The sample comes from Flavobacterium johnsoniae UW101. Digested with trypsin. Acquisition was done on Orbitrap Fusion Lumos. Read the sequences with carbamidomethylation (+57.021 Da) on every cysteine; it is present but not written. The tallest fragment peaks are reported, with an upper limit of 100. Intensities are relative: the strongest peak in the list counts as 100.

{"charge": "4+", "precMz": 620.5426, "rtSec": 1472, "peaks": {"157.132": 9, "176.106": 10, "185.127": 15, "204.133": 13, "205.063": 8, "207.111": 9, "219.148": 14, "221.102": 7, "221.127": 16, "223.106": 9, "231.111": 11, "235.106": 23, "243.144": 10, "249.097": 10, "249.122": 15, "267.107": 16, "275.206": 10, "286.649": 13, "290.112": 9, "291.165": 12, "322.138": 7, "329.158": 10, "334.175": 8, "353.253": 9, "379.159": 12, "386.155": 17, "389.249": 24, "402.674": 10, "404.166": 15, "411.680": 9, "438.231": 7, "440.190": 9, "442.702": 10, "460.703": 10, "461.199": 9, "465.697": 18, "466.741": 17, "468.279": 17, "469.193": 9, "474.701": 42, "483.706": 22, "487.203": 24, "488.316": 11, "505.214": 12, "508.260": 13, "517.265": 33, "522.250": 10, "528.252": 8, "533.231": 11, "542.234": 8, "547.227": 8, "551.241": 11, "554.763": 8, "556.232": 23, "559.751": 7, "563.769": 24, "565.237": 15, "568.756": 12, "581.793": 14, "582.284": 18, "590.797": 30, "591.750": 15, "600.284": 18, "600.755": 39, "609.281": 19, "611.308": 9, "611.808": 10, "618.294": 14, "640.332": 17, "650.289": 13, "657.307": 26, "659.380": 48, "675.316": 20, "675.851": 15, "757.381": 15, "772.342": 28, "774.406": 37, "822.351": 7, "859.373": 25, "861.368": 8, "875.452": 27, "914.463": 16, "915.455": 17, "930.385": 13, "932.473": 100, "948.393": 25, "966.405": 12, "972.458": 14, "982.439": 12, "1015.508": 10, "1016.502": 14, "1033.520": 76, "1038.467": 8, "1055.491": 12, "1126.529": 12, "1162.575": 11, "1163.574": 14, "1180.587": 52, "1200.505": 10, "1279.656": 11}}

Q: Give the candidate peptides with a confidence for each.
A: EHHTIGM(+15.99)GSYAVFTGTDGNVNKK 98%

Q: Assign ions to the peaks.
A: {"internal GM(+15.99)": 205.063, "internal YA-CO": 207.111, "internal FT-CO": 221.127, "internal FT-H2O": 231.111, "internal YA": 235.106, "internal NK": 243.144, "b2-H2O": 249.097, "internal FT": 249.122, "b2": 267.107, "y2": 275.206, "internal SYA": 322.138, "b6-H2O^2": 329.158, "internal YAV": 334.175, "internal GSYA": 379.159, "b3-H2O": 386.155, "y3": 389.249, "b7-H2O^2": 402.674, "b3": 404.166, "b7^2": 411.680, "y8^2": 438.231, "b8^2": 440.190, "y9^2": 466.741, "b9-H2O^2": 474.701, "b9^2": 483.706, "b4-H2O": 487.203, "y4": 488.316, "b4": 505.214, "y10-H2O^2": 508.260, "y10^2": 517.265, "b10-H2O^2": 556.232, "b10^2": 565.237, "y11-H2O^2": 581.793, "y11-NH3^2": 582.284, "y11^2": 590.797, "b11-H2O^2": 591.750, "b5-H2O": 600.284, "b11^2": 600.755, "b5": 618.294, "y12^2": 640.332, "b12^2": 650.289, "b6-H2O": 657.307, "y6": 659.380, "b6": 675.316, "y13^2": 675.851, "y14^2": 757.381, "y7": 774.406, "b7": 822.351, "b8-H2O": 861.368, "y8": 875.452, "y9-H2O": 914.463, "y9-NH3": 915.455, "y9": 932.473, "b9-H2O": 948.393, "b9": 966.405, "y10-H2O": 1015.508, "y10-NH3": 1016.502, "y10": 1033.520, "y11-H2O": 1162.575, "y11-H2O iso1": 1163.574, "y11": 1180.587, "b11": 1200.505, "y12": 1279.656}

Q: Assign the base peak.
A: For m/z 932.473, the assignment is y9: the last 9 residues (GTDGNVNKK), charge 1+.

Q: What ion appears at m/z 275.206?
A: Peak m/z 275.206 -> y2: the last 2 residues (KK), charge 1+.